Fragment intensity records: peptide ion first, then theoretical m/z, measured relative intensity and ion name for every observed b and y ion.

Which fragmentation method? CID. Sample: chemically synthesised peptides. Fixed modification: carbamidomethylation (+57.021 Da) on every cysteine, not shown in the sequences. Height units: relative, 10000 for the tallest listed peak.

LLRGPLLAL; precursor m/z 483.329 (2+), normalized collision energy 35
203.139; 1400 = y2
227.175; 200 = b2
316.223; 300 = y3
325.721; 100 = b6++
370.245; 200 = y7++
382.263; 1100 = b7++
383.277; 300 = b3
417.782; 10000 = b8++
426.787; 300 = y8++
440.298; 200 = b4
583.381; 200 = y6
650.435; 1000 = b6
739.482; 400 = y7
763.519; 3501 = b7
834.556; 1600 = b8
852.567; 100 = y8

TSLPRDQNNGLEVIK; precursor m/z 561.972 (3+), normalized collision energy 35
189.087; 300 = b2
302.171; 200 = b3
443.753; 200 = y8++
456.730; 200 = b8++
488.308; 200 = y4
507.783; 100 = y9++
513.752; 300 = b9++
542.263; 1100 = b10++
601.392; 200 = y5
643.347; 100 = y11++
658.413; 500 = y6
691.873; 10000 = y12++
712.860; 200 = b13++
748.415; 4700 = y13++
769.402; 200 = b14++
772.456; 200 = y7
791.931; 700 = y14++
912.453; 200 = b8

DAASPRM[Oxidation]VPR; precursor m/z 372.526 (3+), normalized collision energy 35
187.071; 1300 = b2
258.108; 300 = b3
345.140; 200 = b4
386.218; 1100 = y6++
429.734; 2800 = y7++
465.253; 10000 = y8++

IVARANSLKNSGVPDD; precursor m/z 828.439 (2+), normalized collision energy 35
249.072; 100 = y2
346.124; 4299 = y3
440.298; 400 = b4
445.193; 200 = y4
477.298; 100 = b9++
511.335; 300 = b5
534.320; 200 = b10++
577.836; 200 = b11++
589.246; 200 = y6
625.378; 1100 = b6
655.881; 2000 = b13++
686.844; 400 = y13++
703.289; 200 = y7
704.407; 400 = b14++
712.410; 1000 = b7
722.363; 300 = y14++
761.920; 4900 = b15++
771.897; 200 = y15++
944.468; 200 = y9
953.589; 2200 = b9
1031.500; 200 = y10
1067.632; 800 = b10
1154.664; 400 = b11
1211.686; 400 = b12
1310.754; 10000 = b13

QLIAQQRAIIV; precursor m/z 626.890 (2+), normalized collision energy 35
231.170; 1100 = y2
242.150; 400 = b2
286.200; 100 = y5++
344.254; 200 = y3
350.229; 200 = y6++
355.234; 400 = b3
414.259; 200 = y7++
415.292; 200 = y4
426.271; 300 = b4
449.777; 100 = y8++
455.267; 2000 = b8++
506.319; 200 = y9++
511.809; 8901 = b9++
554.330; 2800 = b5
562.861; 800 = y10++
568.351; 10000 = b10++
571.393; 800 = y5
682.388; 200 = b6
699.451; 400 = y6
827.510; 400 = y7
838.489; 400 = b7
898.547; 800 = y8
909.526; 900 = b8
1011.631; 400 = y9
1022.611; 3799 = b9
1135.695; 300 = b10

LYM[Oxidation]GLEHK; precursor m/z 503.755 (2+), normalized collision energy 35
147.113; 200 = y1
277.155; 2300 = b2
284.172; 1300 = y2
365.681; 2300 = y6++
413.214; 900 = y3
424.190; 900 = b3
447.213; 4099 = y7++
481.212; 300 = b4
526.298; 400 = y4
583.320; 5200 = y5
594.296; 500 = b5
723.338; 900 = b6
730.355; 10000 = y6
860.397; 1500 = b7
893.419; 800 = y7

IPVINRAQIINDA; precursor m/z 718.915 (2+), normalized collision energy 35
211.144; 200 = b2
310.213; 900 = b3
319.125; 2000 = y3
423.297; 400 = b4
432.209; 2100 = y4
446.772; 2100 = b8++
503.314; 3101 = b9++
537.340; 400 = b5
545.293; 2100 = y5
559.856; 3999 = b10++
613.846; 200 = y11++
616.877; 4900 = b11++
662.373; 4099 = y12++
673.352; 1200 = y6
674.391; 9199 = b12++
693.441; 1500 = b6
744.389; 400 = y7
764.478; 1801 = b7
892.536; 7002 = b8
900.490; 700 = y8
1005.620; 10000 = b9
1014.533; 2300 = y9
1118.704; 8101 = b10
1127.617; 2100 = y10
1226.685; 1200 = y11
1232.747; 200 = b11
1323.738; 200 = y12

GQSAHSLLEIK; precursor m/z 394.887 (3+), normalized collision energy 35
186.087; 1035 = b2
260.197; 1149 = y2
341.169; 115 = b7++
351.723; 115 = y6++
420.253; 230 = y7++
455.771; 920 = y8++
462.233; 230 = b9++
499.287; 10000 = y9++
502.324; 460 = y4